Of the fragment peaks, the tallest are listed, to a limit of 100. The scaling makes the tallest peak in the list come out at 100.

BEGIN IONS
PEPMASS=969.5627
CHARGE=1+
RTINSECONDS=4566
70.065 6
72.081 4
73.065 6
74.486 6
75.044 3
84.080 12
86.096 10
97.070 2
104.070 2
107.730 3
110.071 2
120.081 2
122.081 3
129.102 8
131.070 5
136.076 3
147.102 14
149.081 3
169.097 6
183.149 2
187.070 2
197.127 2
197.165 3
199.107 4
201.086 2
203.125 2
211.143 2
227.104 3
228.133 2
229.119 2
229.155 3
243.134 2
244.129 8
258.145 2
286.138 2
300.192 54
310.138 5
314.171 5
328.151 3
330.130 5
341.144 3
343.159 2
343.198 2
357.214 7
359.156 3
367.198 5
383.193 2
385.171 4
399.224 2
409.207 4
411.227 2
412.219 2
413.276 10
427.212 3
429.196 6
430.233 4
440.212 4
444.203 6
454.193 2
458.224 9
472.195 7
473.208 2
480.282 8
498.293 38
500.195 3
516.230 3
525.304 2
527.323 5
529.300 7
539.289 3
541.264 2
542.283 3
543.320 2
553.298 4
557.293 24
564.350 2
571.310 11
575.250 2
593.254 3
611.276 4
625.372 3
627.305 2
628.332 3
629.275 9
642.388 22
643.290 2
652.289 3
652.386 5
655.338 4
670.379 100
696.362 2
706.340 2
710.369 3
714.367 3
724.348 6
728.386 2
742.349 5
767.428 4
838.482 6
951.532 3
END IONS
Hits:
#1 KDDVVLPAL, very strong
Modified residues: none; Chemical formula: C44H76N10O14; Precursor mass error: +1.2 ppm; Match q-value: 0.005; Taxon: Homo sapiens; Precursor neutral mass: 968.555 Da; Order not shown by the fragments: K1-D2, A8-L9
Annotated peaks: 300.192 y3, 413.276 y4, 244.129 b2, 359.156 b3, 458.224 b4, 557.293 b5, 670.379 b6, 767.428 b7, 440.212 b4-H2O, 430.233 a4, 529.300 a5, 169.097 internal PA, 183.149 internal LP-CO, 211.143 internal LP, 314.171 internal DVV, 330.130 internal DDV, 429.196 internal DDVV, 70.065 immonium P, 72.081 immonium V, 84.080 immonium K-NH3, 86.096 immonium L/I

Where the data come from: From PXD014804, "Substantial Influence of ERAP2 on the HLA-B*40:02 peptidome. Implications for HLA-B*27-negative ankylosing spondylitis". In terms of species, the sample is from Homo sapiens. The sample: strain: HMy2.C1R transfected with HLA-B*40:02; material: B lymphoblastoid cells; extract: HLA class I-bound peptides (W6/32 immunoaffinity, acid elution). The peptides went into the measurement without being digested by a protease. Acquisition: HCD on Q Exactive.